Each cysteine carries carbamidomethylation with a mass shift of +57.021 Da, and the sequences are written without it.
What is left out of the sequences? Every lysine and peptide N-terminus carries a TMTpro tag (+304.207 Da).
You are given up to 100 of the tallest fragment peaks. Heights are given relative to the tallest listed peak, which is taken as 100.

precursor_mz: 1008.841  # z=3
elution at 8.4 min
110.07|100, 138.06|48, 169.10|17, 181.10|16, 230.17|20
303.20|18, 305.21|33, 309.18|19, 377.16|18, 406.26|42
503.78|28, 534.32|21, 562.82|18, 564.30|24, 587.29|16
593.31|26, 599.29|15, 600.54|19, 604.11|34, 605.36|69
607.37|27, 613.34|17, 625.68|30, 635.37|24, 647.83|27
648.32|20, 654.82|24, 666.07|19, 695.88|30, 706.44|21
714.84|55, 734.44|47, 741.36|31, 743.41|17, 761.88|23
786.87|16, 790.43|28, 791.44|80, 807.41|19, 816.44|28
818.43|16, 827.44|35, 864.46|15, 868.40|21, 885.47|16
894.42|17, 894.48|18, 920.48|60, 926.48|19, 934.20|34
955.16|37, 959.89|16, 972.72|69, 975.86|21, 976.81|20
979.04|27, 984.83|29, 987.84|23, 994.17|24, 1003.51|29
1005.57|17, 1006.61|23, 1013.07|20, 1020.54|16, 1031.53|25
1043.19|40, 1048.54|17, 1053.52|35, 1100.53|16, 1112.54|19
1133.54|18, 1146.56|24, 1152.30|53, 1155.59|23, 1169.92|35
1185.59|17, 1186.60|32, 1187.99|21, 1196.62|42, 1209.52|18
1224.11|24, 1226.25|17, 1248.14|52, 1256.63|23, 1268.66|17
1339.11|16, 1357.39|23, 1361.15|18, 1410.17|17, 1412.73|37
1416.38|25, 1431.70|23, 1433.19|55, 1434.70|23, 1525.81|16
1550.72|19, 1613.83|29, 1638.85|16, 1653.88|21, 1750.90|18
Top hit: TQTVCNFTDGALVQHQEWD(-h2o)GK
How sure: 0.90
Calculated monoisotopic mass: 3023.5056 Da
Precursor neutral mass: 3023.501 Da
Order not fixed by the main ion series: N6-F7, G10-A11, V13-Q14, D19-K21
Peak assignments: 110.07 -> imm H; 305.21 -> intact tag; 406.26 -> b1; 534.32 -> b2; 593.31 -> y7++; 605.36 -> y3; 607.37 -> a3; 635.37 -> b3; 648.32 -> y8-H2O++; 706.44 -> a4; 734.44 -> b4; 791.44 -> y4; 818.43 -> y12-H2O++; 827.44 -> y12++; 894.48 -> b5; 920.48 -> y5; 926.48 -> y14-H2O++; 1031.53 -> y6-NH3; 1048.54 -> y6; 1155.59 -> b7; 1185.59 -> y7; 1256.63 -> b8; 1412.73 -> y9; 1525.81 -> y10; 1653.88 -> y12; 1750.90 -> y13-H2O

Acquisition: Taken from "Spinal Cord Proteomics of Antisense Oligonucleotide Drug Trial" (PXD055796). Biological source: Homo sapiens. Conditions of this sample: run type: fraction series; material: spinal cord tissue; extract: high-pH reversed-phase peptide fraction; fraction: 87. Protease for the digest: trypsin. Instrument: Orbitrap Astral; fragmentation: HCD.